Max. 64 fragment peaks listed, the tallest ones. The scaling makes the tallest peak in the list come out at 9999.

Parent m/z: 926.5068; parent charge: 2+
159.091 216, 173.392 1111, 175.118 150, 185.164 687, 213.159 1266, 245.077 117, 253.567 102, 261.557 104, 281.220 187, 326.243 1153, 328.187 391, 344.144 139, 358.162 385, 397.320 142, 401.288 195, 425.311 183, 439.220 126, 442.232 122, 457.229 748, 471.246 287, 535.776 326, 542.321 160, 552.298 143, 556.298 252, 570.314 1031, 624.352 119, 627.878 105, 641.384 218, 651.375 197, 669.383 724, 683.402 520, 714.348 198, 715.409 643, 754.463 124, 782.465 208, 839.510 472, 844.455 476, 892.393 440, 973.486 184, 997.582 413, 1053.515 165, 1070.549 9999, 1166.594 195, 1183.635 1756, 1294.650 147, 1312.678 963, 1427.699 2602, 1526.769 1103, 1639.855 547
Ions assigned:
  175.12 y1
  401.29 y3
  715.41 y6
  844.46 y7
  973.49 y8
  1070.55 y9
  535.78 y9++
  1183.64 y10
  1312.68 y11
  1427.70 y12
  714.35 y12++
  1526.77 y13
  1639.86 y14
  213.16 b2
  326.24 b3
  425.31 b4
  669.38 b6
  782.47 b7
  1053.52 y9-NH3
  1166.59 y10-NH3
  1294.65 y11-H2O
  651.38 b6-H2O
  185.16 a2
  397.32 a4
  641.38 a6
  245.08 int. DE
  328.19 int. LVD
  344.14 int. VDE
  358.16 int. DEL
  457.23 int. LVDE
Call: LVLVDELPEEGQELLR (0.99)
Modifications: none | Chemical formula: C82H138N20O28 | Calculated monoisotopic mass: 1850.9989 Da | Share of listed intensity explained: 81% | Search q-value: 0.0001 | Protein match: Uncharacterized protein (FEAC_12460, A0A0D8FXC3) | Location: 125-140 | Organism: Ferrimicrobium acidiphilum

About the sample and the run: Sampled organism(s): Ferrimicrobium acidiphilum DSM 19497. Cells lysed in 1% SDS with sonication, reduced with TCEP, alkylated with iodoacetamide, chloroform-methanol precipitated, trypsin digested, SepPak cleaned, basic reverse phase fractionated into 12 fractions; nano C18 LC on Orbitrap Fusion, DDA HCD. Conditions of this sample: run type: fraction series; strain: DSM 19497; material: cells; fraction: basic reverse phase fraction 08. The peptides result from digestion with trypsin. Spectra were acquired by HCD fragmentation; the instrument was Orbitrap Fusion.